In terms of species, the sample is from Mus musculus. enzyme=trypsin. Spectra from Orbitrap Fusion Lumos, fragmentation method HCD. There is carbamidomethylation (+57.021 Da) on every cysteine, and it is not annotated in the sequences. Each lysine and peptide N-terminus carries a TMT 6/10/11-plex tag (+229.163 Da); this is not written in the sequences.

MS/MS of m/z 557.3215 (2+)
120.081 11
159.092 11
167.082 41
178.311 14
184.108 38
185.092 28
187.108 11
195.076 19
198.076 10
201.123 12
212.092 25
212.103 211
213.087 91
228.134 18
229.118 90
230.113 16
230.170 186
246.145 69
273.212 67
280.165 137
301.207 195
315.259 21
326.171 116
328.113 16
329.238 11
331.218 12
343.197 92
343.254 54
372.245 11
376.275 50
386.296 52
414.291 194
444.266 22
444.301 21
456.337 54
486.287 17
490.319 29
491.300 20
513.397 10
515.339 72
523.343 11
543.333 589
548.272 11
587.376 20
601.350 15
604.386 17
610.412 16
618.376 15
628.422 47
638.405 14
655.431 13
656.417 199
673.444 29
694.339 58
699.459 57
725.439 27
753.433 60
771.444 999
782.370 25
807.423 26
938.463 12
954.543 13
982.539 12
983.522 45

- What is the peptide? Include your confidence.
  ALELDPNL
How sure: 0.99
Could also be: none found

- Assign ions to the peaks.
  184.11 int PN-CO, 185.09 int DP-CO, 212.10 int PN, 213.09 int DP, 228.13 y2-H2O, 229.12 y2-NH3, 230.17 cleaved tag, 246.15 y2, 273.21 a1, 301.21 b1, 326.17 y3-NH3, 343.20 y3, 386.30 a2, 414.29 b2, 515.34 a3, 543.33 b3, 628.42 a4, 638.41 b4-H2O, 656.42 b4, 753.43 b5-H2O, 771.44 b5, 954.54 a7, 982.54 b7

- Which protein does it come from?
  Myosin-10 (Myh10, Q61879), residues 753 to 760 (other genes whose proteins hold it: 2).